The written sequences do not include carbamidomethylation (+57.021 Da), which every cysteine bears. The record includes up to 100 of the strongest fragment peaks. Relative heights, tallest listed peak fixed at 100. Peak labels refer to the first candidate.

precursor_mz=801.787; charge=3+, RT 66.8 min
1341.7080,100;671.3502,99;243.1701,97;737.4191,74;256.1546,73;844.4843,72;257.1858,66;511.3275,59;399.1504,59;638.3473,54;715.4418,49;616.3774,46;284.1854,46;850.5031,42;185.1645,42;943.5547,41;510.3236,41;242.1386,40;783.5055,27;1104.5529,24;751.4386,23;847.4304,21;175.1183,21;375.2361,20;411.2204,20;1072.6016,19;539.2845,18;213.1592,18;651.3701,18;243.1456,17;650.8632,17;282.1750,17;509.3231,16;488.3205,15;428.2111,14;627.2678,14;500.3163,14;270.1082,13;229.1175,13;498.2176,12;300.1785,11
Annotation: 175.1183: y1, 375.2361: y3, 488.3205: y4, 616.3774: y5, 715.4418: y6, 844.4843: y7, 943.5547: y8, 1072.6016: y9, 1341.7080: y12, 671.3502: y12^2, 213.1592: b2, 751.4386: b8, 850.5031: b9, 300.1785: y5-NH3^2, 185.1645: a2, 229.1175: EV internal, 270.1082: PGD internal, 399.1504: PGDE internal, 411.2204: PLAE internal, 498.2176: PGDEV internal, 539.2845: PLAEGA internal
Candidate peptides:
1) LVPLAEGAVVLPGDEVEVQLSLR, secure, 99%
Modifications: none
Molecular formula: C108H183N27O34
Monoisotopic mass: 2402.3421 Da
Explained intensity: 50%
Cleavages seen: 12 of 22
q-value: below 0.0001
Protein: Alpha-2-macroglobulin (MXAN_2974, Q1D840)
Residues: 1886-1908

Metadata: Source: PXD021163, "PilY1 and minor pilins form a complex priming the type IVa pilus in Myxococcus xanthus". The specimen is from Myxococcus xanthus DK 1622. Experimental condition: strain: DK1622 derivative. Proteolysis was carried out with trypsin. Instrument of acquisition: Q Exactive.